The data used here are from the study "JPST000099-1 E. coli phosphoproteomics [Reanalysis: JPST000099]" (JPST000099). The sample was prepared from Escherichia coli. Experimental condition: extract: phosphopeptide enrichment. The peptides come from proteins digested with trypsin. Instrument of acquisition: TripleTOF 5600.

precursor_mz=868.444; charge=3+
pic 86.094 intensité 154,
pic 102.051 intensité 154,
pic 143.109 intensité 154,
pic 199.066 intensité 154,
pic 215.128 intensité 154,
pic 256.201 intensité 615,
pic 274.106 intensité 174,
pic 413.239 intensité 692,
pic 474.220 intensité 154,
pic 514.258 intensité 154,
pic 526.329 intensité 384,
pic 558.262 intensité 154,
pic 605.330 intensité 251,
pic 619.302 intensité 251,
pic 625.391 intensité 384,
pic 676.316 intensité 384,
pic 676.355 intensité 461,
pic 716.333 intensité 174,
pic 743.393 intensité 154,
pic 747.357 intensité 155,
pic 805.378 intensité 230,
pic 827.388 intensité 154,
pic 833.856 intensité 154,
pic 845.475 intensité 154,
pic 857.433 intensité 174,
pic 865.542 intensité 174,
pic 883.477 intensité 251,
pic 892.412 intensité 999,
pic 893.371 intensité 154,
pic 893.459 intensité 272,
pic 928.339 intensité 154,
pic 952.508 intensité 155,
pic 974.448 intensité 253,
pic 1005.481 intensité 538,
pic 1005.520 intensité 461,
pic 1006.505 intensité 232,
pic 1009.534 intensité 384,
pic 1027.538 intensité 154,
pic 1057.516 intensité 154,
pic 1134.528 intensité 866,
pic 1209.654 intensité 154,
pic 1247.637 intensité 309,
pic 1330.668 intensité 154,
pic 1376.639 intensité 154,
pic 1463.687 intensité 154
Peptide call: [+57.0215]-LIELVEESGISELEISEGEESVR (0.75)
Neutral mass: 2602.310 Da
Interpreted peaks:
y(5)+: 619.302
y(6)+: 676.316
y(7)+: 805.378
y(8)+: 892.412
y(9)+: 1005.481
y(10)+: 1134.528
y(12)+: 1376.639
y(13)+: 1463.687
b(3)+: 413.239
b(4)+: 526.329
b(5)+: 625.391
b(7)+: 883.477
b(9)+: 1027.538
b(8)-H2O+: 952.508
b(9)-H2O+: 1009.534
b(11)-H2O+: 1209.654
a(2)+: 256.201
immonium L/I: 86.094